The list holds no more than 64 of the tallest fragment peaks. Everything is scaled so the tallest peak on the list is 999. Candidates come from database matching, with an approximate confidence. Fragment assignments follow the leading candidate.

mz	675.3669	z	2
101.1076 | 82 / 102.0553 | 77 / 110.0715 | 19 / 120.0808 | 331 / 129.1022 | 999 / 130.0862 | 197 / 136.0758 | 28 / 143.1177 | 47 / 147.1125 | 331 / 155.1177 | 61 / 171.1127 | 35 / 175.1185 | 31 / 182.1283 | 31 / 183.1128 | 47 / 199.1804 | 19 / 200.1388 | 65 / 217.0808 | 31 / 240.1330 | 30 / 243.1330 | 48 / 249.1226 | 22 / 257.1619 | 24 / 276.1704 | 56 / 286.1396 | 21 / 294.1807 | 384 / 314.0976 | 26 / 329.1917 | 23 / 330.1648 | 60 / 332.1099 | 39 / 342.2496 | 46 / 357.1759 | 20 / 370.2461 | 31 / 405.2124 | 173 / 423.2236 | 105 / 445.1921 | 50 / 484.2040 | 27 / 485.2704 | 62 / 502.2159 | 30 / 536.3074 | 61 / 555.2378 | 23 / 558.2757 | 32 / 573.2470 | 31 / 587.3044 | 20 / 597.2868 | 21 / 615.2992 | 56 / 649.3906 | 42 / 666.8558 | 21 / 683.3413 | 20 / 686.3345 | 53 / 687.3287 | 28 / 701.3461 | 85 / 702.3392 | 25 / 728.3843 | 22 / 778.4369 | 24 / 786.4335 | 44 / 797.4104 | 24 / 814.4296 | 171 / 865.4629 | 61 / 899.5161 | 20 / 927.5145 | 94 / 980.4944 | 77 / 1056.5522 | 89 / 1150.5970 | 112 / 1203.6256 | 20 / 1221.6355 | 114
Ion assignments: 147.1125 -> y1 +K, 294.1807 -> y2 +F, 423.2236 -> y3 +E, 536.3074 -> y4 +I, 649.3906 -> y5 +L, 778.4369 -> y6 +E, 865.4629 -> y7 +S, 980.4944 -> y8 +D, 1150.5970 -> y10 +GL, 1221.6355 -> y11 +A, 200.1388 -> b2 +KA, 257.1619 -> b3 +G, 370.2461 -> b4 +L, 485.2704 -> b5 +D, 701.3461 -> b7 +SE, 814.4296 -> b8 +L, 927.5145 -> b9 +I, 1056.5522 -> b10 +E, 1203.6256 -> b11 +F, 129.1022 -> y1-H2O, 130.0862 -> y1-NH3, 276.1704 -> y2-H2O, 405.2124 -> y3-H2O, 182.1283 -> b2-H2O, 183.1128 -> b2-NH3, 240.1330 -> b3-NH3, 683.3413 -> b7-H2O, 797.4104 -> b8-NH3, 101.1076 -> a1, 342.2496 -> a4, 786.4335 -> a8, 899.5161 -> a9, 666.8558 -> p-NH3(2+), 143.1177 -> GL-CO internal, 171.1127 -> GL internal, 217.0808 -> SE internal, 243.1330 -> EL internal, 286.1396 -> GLD internal, 314.0976 -> DSE-H2O internal, 330.1648 -> SEL internal, 332.1099 -> DSE internal, 357.1759 -> AGLD internal, 445.1921 -> LDSE internal, 102.0553 -> Imm-E, 120.0808 -> Imm-F
Candidates, best first:
1. KAGLDSELIEFK - almost certain
Formula: C61H100N14O20 | Theoretical neutral mass: 1348.7238 Da | Error: -3.4 ppm | Intensity explained: 89% | Cleavages seen: 11 of 11 | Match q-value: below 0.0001 | Protein: NMT1/THI5-like protein (L490_2849, A0ABR4RBE6) | Location: 51-62 | Order not fixed by the main ion series: none

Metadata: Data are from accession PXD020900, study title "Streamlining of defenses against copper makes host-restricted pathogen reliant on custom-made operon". The sample was obtained from Bordetella bronchiseptica. Enzymatic digestion was performed using trypsin. The instrument was Q Exactive.